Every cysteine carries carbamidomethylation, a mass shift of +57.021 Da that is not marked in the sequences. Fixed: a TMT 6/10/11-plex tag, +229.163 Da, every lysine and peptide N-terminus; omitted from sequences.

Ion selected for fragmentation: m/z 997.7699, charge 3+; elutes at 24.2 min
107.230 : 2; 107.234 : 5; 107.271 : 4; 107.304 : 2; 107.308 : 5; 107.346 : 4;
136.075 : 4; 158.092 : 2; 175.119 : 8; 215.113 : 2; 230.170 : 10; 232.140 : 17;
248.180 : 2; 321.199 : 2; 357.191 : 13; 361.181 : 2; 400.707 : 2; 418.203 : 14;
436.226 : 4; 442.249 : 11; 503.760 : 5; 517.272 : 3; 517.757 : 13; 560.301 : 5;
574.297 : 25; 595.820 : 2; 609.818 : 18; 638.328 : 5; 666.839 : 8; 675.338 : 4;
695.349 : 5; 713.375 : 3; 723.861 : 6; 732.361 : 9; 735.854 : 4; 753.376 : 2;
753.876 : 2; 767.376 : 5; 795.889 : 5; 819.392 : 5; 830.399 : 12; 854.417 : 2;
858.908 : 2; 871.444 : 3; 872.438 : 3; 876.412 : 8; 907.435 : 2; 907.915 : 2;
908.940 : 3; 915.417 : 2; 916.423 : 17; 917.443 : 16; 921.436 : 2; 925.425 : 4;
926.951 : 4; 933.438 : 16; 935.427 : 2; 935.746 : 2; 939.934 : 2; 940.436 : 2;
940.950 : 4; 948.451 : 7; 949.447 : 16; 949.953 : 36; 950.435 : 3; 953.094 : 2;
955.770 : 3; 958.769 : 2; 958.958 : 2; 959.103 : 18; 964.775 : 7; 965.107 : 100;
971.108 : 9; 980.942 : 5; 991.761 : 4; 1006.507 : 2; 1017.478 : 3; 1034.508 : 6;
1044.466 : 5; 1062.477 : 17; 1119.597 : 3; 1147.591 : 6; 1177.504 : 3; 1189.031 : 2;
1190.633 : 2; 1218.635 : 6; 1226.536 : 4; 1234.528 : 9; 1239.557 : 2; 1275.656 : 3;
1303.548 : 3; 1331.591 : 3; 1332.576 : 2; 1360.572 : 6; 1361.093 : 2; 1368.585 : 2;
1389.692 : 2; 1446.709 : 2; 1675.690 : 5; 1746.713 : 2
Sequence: PDRDSAYLAGGGGSGS(ph)GDEGGSGTGVGEGR
Probability correct: 99%
Chemical formula: C113[13C]4H185N37[15N]O52P | Error: +1.2 ppm | Bonds covered: 27 of 29 | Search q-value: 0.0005 | Protein match: Zinc finger CCCH domain-containing protein 10 isoform X1 (zc3h10, A0AC58JQY5) | Observed mass: 2990.288 Da | Stretches of unproven order: P1-D2, R3-D4
Marked peaks: 136.075: imm(Y), 158.092: y1-NH3, 175.119: y1, 215.113: y2-NH3, 230.170: intact tag, 232.140: y2, 357.191: b4^2, 361.181: y3, 400.707: b5^2, 418.203: y4, 436.226: b6^2, 442.249: b2, 517.272: y5, 517.757: b7^2, 574.297: y6, 609.818: b9^2, 638.328: b10^2, 666.839: b11^2, 675.338: y7, 695.349: b12^2, 713.375: b4, 723.861: b13^2, 732.361: y8, 767.376: b14^2, 795.889: b15^2, 819.392: y9, 830.399: b16-H3PO4^2, 854.417: b6-NH3, 858.908: b17-H3PO4^2, 871.444: b6, 876.412: y10, 915.417: y11-H2O, 933.438: y11, 965.107: p-H3PO4^3, 980.942: b19-H3PO4^2, 991.761: p-H2O^3, 1006.507: a7, 1017.478: b7-NH3, 1034.508: b7, 1044.466: y12-H2O, 1062.477: y12, 1119.597: a8, 1147.591: b8, 1177.504: y13, 1189.031: b25-H3PO4^2, 1190.633: a9, 1218.635: b9, 1226.536: y28-H3PO4^2, 1234.528: y14, 1275.656: b10, 1303.548: y15-H3PO4, 1331.591: b28-H3PO4^2, 1360.572: y16-H3PO4, 1389.692: b12, 1446.709: b13, 1675.690: y21-H3PO4, 1746.713: y22-H3PO4

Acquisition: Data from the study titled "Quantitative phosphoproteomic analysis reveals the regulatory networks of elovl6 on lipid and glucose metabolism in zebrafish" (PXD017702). The sample derives from Danio rerio. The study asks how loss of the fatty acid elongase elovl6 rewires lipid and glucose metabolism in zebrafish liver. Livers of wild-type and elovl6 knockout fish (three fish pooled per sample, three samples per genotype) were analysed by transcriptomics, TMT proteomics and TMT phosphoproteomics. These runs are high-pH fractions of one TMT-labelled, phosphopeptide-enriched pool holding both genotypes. The sample: material: liver; extract: IMAC phosphopeptide enrichment; tmt mix: wild type and elovl6 knockout livers. Protein digestion was performed with trypsin. Note that the data were acquired on Q Exactive Plus with HCD fragmentation.